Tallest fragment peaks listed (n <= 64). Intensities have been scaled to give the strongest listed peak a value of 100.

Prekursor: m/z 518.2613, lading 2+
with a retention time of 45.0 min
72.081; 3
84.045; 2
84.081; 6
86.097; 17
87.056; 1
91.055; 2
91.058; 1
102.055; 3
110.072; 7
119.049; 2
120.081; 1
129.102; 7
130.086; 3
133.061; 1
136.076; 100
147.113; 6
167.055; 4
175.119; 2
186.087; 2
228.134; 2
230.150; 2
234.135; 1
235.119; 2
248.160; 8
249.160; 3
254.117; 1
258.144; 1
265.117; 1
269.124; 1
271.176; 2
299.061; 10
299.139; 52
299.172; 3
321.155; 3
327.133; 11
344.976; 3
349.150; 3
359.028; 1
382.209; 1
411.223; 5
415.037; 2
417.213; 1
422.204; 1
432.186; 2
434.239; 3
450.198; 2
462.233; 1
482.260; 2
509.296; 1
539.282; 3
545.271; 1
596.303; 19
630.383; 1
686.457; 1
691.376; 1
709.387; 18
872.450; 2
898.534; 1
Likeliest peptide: YYIGGAYTK (prob. 0.99)
Molecular formula: C50H70N10O14 | Monoisotopic mass: 1034.5073 Da | Error: +0.7 ppm | Share of listed intensity explained: 78% | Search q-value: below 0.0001 | Protein's organism: Dicentrarchus labrax | Residues the ladder does not order: none
Peak labels: [(84.081, "immonium K-NH3"), (86.097, "immonium L/I"), (129.102, "y1-H2O"), (130.086, "y1-NH3"), (136.076, "immonium Y"), (147.113, "y1"), (186.087, "int(GGA)"), (228.134, "int(IGG)"), (230.150, "y2-H2O"), (248.160, "y2"), (265.117, "int(YT)"), (299.139, "a2"), (299.172, "int(IGGA)"), (327.133, "b2"), (349.150, "int(GGAY)"), (411.223, "y3"), (422.204, "b3-H2O"), (482.260, "y4"), (539.282, "y5"), (596.303, "y6"), (691.376, "y7-H2O"), (709.387, "y7"), (872.450, "y8")]

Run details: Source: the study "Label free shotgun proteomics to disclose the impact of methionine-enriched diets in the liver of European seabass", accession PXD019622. Taxonomy: Dicentrarchus labrax. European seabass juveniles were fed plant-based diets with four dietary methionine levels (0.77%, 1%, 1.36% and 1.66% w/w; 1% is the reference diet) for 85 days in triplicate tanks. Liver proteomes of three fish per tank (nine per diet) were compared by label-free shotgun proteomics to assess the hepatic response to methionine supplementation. Sample details: material: liver; time: 85 days of feeding. enzyme=trypsin. Mass spectrometer: Q Exactive.